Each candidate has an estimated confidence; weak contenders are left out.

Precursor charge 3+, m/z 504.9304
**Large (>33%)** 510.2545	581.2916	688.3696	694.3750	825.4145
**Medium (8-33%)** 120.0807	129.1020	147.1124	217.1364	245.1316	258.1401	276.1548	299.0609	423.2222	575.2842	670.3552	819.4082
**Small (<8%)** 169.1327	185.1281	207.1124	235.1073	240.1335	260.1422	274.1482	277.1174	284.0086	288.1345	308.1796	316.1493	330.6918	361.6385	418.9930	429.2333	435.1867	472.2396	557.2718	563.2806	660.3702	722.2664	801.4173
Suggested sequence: MKESVLMLASFEK
Posterior probability: 99%
Not ruled out: none in contention
Mods: none; Chemical formula: C67H113N15O20S2; Calculated mass: 1511.7728 Da; Precursor error: -2.2 ppm; Source protein: DNA-directed RNA polymerase III subunit RPC1 (POLR3A, O14802); Position in protein: 1311-1323; Neutral mass: 1511.769 Da; Residues the ladder does not order: M1-K2, E3-V5
Interpreted peaks: {"imm F": 120.0807, "y1-H2O": 129.1020, "y1": 147.1124, "int(LA)": 185.1281, "int(SF-CO)": 207.1124, "int(LM-CO)": 217.1364, "int(SF)": 235.1073, "int(LM)": 245.1316, "b2": 260.1422, "y2": 276.1548, "int(FE)": 277.1174, "int(ESV)": 316.1493, "y3": 423.2222, "int(ESVL)": 429.2333, "int(ASFE)": 435.1867, "y4": 510.2545, "b5-H2O": 557.2718, "y5-H2O": 563.2806, "b5": 575.2842, "y5": 581.2916, "a6": 660.3702, "b6-H2O": 670.3552, "b6": 688.3696, "y6": 694.3750, "b7": 819.4082, "y7": 825.4145}

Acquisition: In terms of species, the sample is from Homo sapiens. Peptides were generated by digestion with trypsin. Method used for fragmentation: HCD.